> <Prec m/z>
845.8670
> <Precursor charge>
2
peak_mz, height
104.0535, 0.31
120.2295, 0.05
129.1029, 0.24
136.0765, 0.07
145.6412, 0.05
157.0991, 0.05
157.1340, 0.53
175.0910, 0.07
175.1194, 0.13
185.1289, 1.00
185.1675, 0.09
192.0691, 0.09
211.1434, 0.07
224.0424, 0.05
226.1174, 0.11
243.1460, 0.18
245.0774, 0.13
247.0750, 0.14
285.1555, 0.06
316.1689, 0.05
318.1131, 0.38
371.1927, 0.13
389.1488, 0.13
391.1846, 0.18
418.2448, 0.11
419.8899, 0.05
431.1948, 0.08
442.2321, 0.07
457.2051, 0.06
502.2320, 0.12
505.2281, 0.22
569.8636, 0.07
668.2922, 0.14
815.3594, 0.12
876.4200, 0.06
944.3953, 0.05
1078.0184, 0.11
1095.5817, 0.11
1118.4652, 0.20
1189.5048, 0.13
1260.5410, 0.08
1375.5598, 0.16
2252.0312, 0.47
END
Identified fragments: y3 at 391.1846, y4 at 505.2281, y5 at 668.2922, y6 at 815.3594, y7 at 944.3953, y9 at 1118.4652, y10 at 1189.5048, y11 at 1260.5410, y12 at 1375.5598, b2 at 185.1289, b3 at 316.1689, b4 at 431.1948, b5 at 502.2320, y2-H2O at 245.0774, a2 at 157.1340, int NK at 243.1460, int MD at 247.0750, int AMD at 318.1131, int AMDA at 389.1488, imm M at 104.0535, imm Y at 136.0765
Best hit: LAMDAASSEFYNKED (0.99)
Chemical formula: C72H107N17O28S | Mass error: +0.1 ppm | Matched intensity: 66% | Bond coverage: 10 of 14 | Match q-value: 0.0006 | From protein: Enolase (eno, P37869) | Position in protein: 239-253 | Organism: Bacillus subtilis | Precursor neutral mass: 1689.719 Da | Cleavage: one end was not made by the enzyme | Order not shown by the fragments: L1-A2, K13-D15

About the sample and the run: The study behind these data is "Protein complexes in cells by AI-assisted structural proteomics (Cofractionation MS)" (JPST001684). Material from Bacillus subtilis subsp. subtilis str. 168 was analysed. The sample: strain: 168. enzyme=trypsin. Instrument | Q Exactive.